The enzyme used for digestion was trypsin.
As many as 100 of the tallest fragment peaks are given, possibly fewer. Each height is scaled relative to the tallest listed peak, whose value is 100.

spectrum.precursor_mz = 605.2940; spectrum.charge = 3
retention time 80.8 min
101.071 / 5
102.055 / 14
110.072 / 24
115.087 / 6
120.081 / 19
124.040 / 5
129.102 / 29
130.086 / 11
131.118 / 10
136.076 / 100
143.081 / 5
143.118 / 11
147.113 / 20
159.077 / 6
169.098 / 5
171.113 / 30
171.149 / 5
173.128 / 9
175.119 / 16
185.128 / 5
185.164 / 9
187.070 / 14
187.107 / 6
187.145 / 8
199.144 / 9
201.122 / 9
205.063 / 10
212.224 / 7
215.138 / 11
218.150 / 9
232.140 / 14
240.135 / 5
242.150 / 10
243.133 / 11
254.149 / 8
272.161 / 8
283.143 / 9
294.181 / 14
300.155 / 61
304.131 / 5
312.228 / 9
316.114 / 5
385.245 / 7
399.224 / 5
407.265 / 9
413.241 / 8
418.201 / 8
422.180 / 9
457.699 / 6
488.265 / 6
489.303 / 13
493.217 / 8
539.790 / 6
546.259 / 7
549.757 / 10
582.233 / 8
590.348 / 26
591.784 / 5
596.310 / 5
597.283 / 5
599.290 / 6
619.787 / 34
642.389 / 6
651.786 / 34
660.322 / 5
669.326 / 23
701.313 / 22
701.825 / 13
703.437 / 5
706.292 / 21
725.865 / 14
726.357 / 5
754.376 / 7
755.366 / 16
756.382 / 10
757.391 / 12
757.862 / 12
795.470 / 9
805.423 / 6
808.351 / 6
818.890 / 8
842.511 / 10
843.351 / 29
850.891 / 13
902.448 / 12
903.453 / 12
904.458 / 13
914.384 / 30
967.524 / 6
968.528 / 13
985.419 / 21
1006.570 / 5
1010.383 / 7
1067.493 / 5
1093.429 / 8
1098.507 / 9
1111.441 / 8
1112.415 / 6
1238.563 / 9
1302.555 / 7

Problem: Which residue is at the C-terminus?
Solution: Arginine, symbol R.

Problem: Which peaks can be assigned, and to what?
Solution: {"175.119": "y1 +R", "232.140": "y2 +G", "418.201": "y4 +GE", "546.259": "y5 +Q", "706.292": "y6 +C[Carbamidomethyl]", "843.351": "y7 +H", "422.180": "y7++", "914.384": "y8 +A", "457.699": "y8++", "985.419": "y9 +A", "493.217": "y9++", "1098.507": "y10 +L", "549.757": "y10++", "1302.555": "y12 +GM[Oxidation]", "651.786": "y12++", "701.313": "y13++ +V", "757.862": "y14++ +L", "850.891": "y16++ +GE", "171.113": "b2 +IG", "300.155": "b3 +E", "413.241": "b4 +L", "1238.563": "y12-CH4SO", "619.787": "y12-CH4SO++", "669.326": "y13-CH4SO++", "725.865": "y14-CH4SO++", "818.890": "y16-CH4SO++", "143.118": "a2", "272.161": "a3", "385.245": "a4", "599.290": "prec-H2O+++", "304.131": "int VGM[Oxidation]", "399.224": "int GELV", "101.071": "imm. Q", "102.055": "imm. E", "110.072": "imm. H"}

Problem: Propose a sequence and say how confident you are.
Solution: IGELVGM[Oxidation]LAAHC[Carbamidomethyl]QGEGR
Chance of being right: 0.99
Alternative assignments: n/a

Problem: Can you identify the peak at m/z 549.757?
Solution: Peak at m/z 549.757, assigned y10++: the last 10 residues (LAAHCQGEGR), charge 2+.